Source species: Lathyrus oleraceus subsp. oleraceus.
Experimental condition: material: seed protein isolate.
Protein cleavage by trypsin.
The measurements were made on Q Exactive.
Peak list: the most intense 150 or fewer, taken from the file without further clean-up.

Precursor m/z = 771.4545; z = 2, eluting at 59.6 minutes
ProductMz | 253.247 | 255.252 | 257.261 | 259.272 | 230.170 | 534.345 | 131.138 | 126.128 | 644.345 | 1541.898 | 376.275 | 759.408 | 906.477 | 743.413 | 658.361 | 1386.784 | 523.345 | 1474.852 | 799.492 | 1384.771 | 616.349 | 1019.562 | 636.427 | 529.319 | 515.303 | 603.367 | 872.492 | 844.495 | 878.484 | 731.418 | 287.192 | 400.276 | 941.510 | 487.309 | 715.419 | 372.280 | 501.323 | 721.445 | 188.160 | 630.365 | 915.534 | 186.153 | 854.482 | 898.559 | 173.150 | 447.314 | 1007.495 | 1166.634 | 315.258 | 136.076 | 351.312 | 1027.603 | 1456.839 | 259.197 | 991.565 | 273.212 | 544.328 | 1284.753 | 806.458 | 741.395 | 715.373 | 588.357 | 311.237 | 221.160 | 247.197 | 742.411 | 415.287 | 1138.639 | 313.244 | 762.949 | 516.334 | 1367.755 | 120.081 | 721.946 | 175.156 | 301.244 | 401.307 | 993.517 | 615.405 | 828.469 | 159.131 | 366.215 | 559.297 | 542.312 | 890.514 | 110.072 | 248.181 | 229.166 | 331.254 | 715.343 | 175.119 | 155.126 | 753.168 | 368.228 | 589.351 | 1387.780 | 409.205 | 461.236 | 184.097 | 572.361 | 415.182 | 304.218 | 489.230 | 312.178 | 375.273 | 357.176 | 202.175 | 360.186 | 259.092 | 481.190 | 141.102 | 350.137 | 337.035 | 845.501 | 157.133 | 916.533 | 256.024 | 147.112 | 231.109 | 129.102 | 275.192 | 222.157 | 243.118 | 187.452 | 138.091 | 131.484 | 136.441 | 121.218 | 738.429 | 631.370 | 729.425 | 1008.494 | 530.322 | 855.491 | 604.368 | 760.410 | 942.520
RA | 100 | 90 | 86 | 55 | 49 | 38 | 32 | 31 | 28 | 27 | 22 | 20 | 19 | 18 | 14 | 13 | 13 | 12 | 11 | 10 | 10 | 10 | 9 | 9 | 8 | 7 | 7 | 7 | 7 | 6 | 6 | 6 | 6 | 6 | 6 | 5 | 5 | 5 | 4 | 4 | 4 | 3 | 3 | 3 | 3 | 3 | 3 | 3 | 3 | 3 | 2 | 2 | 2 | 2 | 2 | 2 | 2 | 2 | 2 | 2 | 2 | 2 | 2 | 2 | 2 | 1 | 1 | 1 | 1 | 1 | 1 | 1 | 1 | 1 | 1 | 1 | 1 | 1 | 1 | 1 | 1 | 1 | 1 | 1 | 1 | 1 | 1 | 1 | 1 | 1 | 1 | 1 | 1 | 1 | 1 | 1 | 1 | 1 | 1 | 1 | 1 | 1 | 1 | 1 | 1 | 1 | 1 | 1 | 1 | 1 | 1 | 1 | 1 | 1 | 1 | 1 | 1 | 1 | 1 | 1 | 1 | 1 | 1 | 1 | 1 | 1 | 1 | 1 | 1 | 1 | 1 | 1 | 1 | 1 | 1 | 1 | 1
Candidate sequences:
#1 [TMT6plex]-GK[Succinyl]EVYLFK[TMT6plex]: 90%
Calculated monoisotopic mass: 1540.8907 Da
Error: +2.4 ppm
Share of listed intensity explained: 35%
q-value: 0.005
Precursor neutral mass: 1540.894 Da
Fragment matches: 376.275 -> y1; 523.345 -> y2; 636.427 -> y3; 799.492 -> y4; 898.559 -> y5; 1027.603 -> y6; 287.192 -> b1; 515.303 -> b2; 644.345 -> b3; 743.413 -> b4; 906.477 -> b5; 1019.562 -> b6; 1166.634 -> b7; 259.197 -> a1; 487.309 -> a2; 616.349 -> a3; 715.419 -> a4; 878.484 -> a5; 991.565 -> a6; 1138.639 -> a7; 1541.898 -> p; 120.081 -> immonium F; 136.076 -> immonium Y; 230.170 -> intact tag; 126.128 -> tag reporter; 131.138 -> tag reporter